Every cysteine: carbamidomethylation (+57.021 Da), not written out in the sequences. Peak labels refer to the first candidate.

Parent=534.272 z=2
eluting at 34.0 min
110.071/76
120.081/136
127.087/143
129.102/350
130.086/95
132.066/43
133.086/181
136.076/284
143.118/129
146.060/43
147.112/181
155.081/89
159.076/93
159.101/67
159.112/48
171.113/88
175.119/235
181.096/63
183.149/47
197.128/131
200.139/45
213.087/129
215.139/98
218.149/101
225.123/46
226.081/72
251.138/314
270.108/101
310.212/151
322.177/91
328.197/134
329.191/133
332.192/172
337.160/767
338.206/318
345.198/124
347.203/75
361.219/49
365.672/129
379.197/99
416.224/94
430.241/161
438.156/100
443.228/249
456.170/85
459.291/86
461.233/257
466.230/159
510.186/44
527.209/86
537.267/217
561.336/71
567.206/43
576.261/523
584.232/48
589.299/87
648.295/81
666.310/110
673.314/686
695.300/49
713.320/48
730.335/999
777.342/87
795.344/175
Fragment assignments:
127.087: int(GP-CO)
129.102: y1-H2O
130.086: y1-NH3
143.118: int(LG-CO)
147.112: y1
155.081: int(GP)
171.113: int(LG)
197.128: a2
200.139: y2-H2O
213.087: int(PD)
218.149: y2
225.123: b2
270.108: int(GPD)
310.212: a3
332.192: y3
337.160: y6^2
338.206: b3
365.672: y7^2
443.228: y4-H2O
456.170: int(PDEN)
461.233: y4
527.209: int(PDENA)
576.261: y5
589.299: b6-H2O
673.314: y6
730.335: y7
ID: [-17.0265]-QLLGPDENAK (99%)
Share of listed intensity explained: 60%
Cleavages seen: 8 of 9
Measured neutral mass: 1066.529 Da

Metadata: The sample was sourced from Homo sapiens. Which fragmentation method? HCD.